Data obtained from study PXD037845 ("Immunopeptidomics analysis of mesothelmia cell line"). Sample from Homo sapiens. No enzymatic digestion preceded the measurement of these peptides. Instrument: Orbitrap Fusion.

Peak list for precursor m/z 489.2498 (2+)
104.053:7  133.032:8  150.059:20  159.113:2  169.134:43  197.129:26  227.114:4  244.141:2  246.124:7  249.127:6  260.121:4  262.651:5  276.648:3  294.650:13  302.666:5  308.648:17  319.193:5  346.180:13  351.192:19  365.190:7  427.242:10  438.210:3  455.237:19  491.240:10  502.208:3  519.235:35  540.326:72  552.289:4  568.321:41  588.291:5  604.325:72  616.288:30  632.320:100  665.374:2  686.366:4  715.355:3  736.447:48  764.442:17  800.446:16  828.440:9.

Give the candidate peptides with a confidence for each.
SRM(ox)GAIPVM [0.99]

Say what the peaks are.
m/z 104.05: immonium M
m/z 150.06: y1
m/z 227.11: b2-NH3
m/z 244.14: b2
m/z 249.13: y2
m/z 260.12: b5++
m/z 346.18: y3
m/z 365.19: b7++
m/z 455.24: b5-CH4SO
m/z 491.24: a5
m/z 502.21: b5-NH3
m/z 519.24: b5
m/z 568.32: b6-CH4SO
m/z 604.33: a6
m/z 632.32: b6
m/z 665.37: b7-CH4SO
m/z 764.44: b8-CH4SO
m/z 800.45: a8
m/z 828.44: b8

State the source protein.
Coxsackievirus and adenovirus receptor (CXADR, P78310), residues 346 to 354.

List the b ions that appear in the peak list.
b2, b5, b6, b7 and b8.

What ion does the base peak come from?
m/z 632.320: b6, the first 6 residues (SRMGAI), charge 1+.

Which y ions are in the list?
y1, y2 and y3.